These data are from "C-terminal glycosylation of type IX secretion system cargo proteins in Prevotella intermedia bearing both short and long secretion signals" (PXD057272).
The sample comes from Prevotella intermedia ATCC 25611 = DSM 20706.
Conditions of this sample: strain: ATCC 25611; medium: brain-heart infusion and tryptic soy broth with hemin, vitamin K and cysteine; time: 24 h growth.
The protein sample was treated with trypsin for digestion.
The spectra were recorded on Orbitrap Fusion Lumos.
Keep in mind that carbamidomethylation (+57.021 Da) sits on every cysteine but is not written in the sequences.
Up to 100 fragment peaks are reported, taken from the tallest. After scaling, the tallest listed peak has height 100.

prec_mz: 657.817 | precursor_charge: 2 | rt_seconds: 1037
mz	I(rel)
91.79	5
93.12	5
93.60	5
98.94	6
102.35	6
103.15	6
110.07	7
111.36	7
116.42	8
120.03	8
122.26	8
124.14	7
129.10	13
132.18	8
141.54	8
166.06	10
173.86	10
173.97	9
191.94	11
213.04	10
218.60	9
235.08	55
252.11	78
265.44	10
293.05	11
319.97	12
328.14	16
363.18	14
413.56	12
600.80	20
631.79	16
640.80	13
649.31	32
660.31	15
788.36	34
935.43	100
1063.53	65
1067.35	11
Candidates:
* NHKFQQNENR, 99%
Molecular formula: C54H83N21O18 | Intensity explained: 62% | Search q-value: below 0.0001 | Protein: Ribonuclease Y (rny, A0A2M8TSH2) | Position in protein: 73-82 | Precursor neutral mass: 1313.619 Da | Order not shown by the fragments: Q6-R10
Annotated peaks: Imm-H = 110.07 | b2-NH3 = 235.08 | b2 = 252.11 | b3-NH3 = 363.18 | y9^2+ = 600.80 | parent-NH3^2+ = 649.31 | y5 = 660.31 | y6 = 788.36 | y7 = 935.43 | y8 = 1063.53